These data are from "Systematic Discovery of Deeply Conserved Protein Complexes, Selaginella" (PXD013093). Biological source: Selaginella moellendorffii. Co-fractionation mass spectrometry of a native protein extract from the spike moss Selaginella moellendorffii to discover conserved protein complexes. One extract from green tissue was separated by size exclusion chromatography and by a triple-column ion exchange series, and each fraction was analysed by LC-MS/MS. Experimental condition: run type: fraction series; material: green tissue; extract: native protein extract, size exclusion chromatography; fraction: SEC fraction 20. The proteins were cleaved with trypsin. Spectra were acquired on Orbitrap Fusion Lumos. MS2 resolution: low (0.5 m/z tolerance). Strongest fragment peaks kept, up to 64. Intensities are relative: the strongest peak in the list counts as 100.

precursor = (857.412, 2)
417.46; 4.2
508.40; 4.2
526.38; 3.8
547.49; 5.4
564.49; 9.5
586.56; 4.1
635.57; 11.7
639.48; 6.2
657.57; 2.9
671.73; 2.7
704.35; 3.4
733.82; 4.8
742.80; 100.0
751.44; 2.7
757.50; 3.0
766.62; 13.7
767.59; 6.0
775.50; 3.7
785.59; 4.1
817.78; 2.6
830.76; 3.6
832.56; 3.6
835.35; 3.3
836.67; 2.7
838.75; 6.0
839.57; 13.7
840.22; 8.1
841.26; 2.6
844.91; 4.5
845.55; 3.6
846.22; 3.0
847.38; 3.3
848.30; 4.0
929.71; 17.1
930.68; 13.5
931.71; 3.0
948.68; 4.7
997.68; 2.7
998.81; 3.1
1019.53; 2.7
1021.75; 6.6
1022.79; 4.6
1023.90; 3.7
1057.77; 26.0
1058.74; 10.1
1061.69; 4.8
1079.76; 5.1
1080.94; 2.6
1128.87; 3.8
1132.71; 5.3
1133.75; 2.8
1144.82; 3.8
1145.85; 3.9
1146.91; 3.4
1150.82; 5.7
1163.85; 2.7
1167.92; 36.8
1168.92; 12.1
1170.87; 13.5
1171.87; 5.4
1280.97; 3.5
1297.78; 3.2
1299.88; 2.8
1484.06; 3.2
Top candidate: ETPSEIQYMAFEIR
Chance of being right: 0.99
Modifications: none
Theoretical neutral mass: 1712.8080 Da
Bond coverage: 9 of 13
Species: Selaginella moellendorffii
Order not fixed by the main ion series: E1-T2, P3-S4, E12-R14
Ions assigned:
742.80	y(12) 2+
1057.77	y(8)
929.71	y(7)
766.62	y(6)
1170.87	y(9)
635.57	y(5)
1058.74	y(8) isotope
564.49	y(4)
639.48	b(6)-H2O
1150.82	b(10)
1171.87	y(9) isotope
547.49	y(4)-NH3
1132.71	b(10)-H2O
1079.76	b(9)
1061.69	b(9)-H2O
948.68	b(8)
417.46	y(3)
785.59	b(7)
526.38	b(5)-H2O
1297.78	b(11)
1484.06	y(12)
657.57	b(6)
1299.88	y(10)
1080.94	b(9) isotope